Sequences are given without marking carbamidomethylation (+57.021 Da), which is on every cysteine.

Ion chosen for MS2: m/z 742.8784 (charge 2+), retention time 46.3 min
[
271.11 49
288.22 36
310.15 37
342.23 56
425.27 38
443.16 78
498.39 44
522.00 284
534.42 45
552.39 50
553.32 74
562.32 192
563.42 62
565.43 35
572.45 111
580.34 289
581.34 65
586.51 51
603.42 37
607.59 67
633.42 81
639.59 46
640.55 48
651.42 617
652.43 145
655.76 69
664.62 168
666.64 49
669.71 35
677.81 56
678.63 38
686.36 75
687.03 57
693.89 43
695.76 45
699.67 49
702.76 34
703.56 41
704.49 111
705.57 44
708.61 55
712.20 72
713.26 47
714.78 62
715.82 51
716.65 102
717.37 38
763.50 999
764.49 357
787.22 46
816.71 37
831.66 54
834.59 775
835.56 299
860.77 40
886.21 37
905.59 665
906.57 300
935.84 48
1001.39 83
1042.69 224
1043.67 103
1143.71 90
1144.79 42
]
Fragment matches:
342.23 → b(3)
425.27 → b(4)-H2O
522.00 → y(10)²⁺
552.39 → a(5)
553.32 → y(5)
562.32 → b(5)-H2O
563.42 → b(5)-H2O iso1
572.45 → y(11)²⁺
580.34 → b(5)
581.34 → b(5) iso1
633.42 → b(6)-H2O
651.42 → b(6)
652.43 → b(6) iso1
664.62 → y(13)²⁺
704.49 → b(7)-H2O
705.57 → b(7)-H2O iso1
763.50 → y(7)
764.49 → y(7) iso1
834.59 → y(8)
835.56 → y(8) iso1
905.59 → y(9)
906.57 → y(9) iso1
1042.69 → y(10)
1043.67 → y(10) iso1
1143.71 → y(11)
1144.79 → y(11) iso1
Putative peptide: [+27.9949]-ELATHAAPLGSYAR
Certainty: 0.85
Other candidates: nothing close
Elemental formula: C65H101N19O21
Precursor mass error: +0.2 ppm
Cleavages seen: 7 of 13
Observed mass: 1483.742 Da
Order not shown by the fragments: L2-A3, P8-L9, G10-R14

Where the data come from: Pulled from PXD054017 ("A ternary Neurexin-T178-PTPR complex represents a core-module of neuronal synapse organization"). The study's record names Mus musculus and Rattus norvegicus. Sample conditions: material: brain membrane fraction; treatment: affinity purification with anti-RTN4R; method: Orbitrap Elite, CID top10. Proteins were cut into peptides with trypsin. Fragment masses are of low resolution, good to about 0.5 m/z.